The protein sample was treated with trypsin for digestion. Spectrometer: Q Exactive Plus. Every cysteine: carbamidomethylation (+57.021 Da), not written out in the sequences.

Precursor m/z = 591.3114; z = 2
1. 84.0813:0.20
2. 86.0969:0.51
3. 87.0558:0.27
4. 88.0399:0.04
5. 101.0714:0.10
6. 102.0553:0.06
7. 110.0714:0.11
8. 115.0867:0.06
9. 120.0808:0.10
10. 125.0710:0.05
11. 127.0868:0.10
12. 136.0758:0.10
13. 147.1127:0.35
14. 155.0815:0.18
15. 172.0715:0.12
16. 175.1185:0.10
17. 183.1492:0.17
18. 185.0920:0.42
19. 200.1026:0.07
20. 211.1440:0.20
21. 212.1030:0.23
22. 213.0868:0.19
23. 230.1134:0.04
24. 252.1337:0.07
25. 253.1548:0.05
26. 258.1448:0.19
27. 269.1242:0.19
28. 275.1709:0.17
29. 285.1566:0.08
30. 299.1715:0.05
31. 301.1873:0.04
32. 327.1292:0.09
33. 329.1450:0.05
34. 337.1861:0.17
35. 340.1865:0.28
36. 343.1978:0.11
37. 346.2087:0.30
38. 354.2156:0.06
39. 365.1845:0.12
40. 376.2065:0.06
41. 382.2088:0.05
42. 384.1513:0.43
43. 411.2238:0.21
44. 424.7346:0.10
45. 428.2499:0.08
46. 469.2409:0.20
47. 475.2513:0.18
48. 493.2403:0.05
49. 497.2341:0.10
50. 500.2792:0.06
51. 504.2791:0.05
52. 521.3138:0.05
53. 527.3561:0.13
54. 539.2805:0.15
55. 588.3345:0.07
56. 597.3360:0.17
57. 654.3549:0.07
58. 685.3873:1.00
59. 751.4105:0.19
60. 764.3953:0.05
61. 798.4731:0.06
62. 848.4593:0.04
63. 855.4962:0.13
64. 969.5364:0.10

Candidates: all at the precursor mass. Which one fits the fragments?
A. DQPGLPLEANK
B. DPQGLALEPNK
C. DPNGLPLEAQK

Option: C; peptide: DPNGLPLEAQK. The counts of b and y ions that match are 1 for A, 3 for B and 15 for C.

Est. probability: 0.99
Identified fragments:
| m/z | ion |
|---|---|
| 84.0813 | imm(K-NH3) |
| 86.0969 | imm(L/I) |
| 87.0558 | imm(N) |
| 88.0399 | a1+ |
| 101.0714 | imm(Q) |
| 102.0553 | imm(E) |
| 147.1127 | y1+ |
| 172.0715 | int NG |
| 183.1492 | int LP-CO |
| 185.0920 | a2+ |
| 200.1026 | int AQ |
| 211.1440 | int LP |
| 212.1030 | int PN |
| 213.0868 | b2+ |
| 258.1448 | y2-NH3+ |
| 269.1242 | int PNG |
| 275.1709 | y2+ |
| 285.1566 | int NGL |
| 327.1292 | b3+ |
| 329.1450 | int EAQ |
| 340.1865 | int PLE |
| 343.1978 | y6++ |
| 346.2087 | y3+ |
| 382.2088 | int PNGL |
| 384.1513 | b4+ |
| 411.2238 | int PLEA |
| 428.2499 | y8++ |
| 469.2409 | a5+ |
| 475.2513 | y4+ |
| 497.2341 | b5+ |
| 539.2805 | int PLEAQ |
| 588.3345 | y5+ |
| 685.3873 | y6+ |
| 798.4731 | y7+ |
| 855.4962 | y8+ |
| 969.5364 | y9+ |